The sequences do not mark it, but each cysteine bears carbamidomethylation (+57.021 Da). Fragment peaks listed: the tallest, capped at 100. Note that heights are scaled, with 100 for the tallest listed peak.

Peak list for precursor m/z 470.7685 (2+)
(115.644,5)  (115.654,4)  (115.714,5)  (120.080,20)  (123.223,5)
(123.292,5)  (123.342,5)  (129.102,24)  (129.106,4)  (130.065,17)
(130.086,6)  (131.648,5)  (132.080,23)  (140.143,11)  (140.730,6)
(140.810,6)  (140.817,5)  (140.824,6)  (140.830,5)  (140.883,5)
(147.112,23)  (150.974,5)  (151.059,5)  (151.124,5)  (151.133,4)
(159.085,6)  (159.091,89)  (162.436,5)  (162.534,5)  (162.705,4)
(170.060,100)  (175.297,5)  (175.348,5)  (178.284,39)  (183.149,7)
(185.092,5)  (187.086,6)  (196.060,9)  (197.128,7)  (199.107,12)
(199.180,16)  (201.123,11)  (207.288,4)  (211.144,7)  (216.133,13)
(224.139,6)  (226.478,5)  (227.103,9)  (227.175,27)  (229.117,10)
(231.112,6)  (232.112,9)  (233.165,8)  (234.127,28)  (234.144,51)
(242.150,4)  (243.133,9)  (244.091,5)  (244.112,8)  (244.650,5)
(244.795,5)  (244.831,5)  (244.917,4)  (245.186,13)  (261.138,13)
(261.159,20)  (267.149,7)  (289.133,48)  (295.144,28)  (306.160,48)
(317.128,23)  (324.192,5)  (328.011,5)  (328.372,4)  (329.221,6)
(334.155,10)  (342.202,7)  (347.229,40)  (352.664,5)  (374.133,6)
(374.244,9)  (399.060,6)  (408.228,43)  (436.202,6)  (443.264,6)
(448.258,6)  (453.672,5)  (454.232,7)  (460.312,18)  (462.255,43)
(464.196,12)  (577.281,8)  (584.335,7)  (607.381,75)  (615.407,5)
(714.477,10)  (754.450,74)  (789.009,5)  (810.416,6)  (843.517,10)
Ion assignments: F immonium = 120.080; y1-H2O+ = 129.102; y1-NH3+ = 130.086; y1+ = 147.112; W immonium = 159.091; y2-H2O+ = 216.133; y2+ = 234.144; a2+ = 306.160; y3-H2O+ = 329.221; b2+ = 334.155; y3+ = 347.229; FLI internal = 374.244; FFL internal = 408.228; y4+ = 460.312; p-NH3++ = 462.255; y5+ = 607.381; y6+ = 754.450
Possible peptides:
  WFFLISK (50%)
  WFFLLSK (50%)
These differ only by I and L, which have the same mass.
Measured neutral mass: 939.522 Da

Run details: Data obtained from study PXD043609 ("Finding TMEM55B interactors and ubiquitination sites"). This one is from Homo sapiens. Experimental condition: strain: U2OS; material: cells; genotype: overexpression of TMEM55B-GFP; extract: GFP immunoprecipitation, gel bands. Digest: trypsin. Measured on Orbitrap Fusion Lumos (HCD).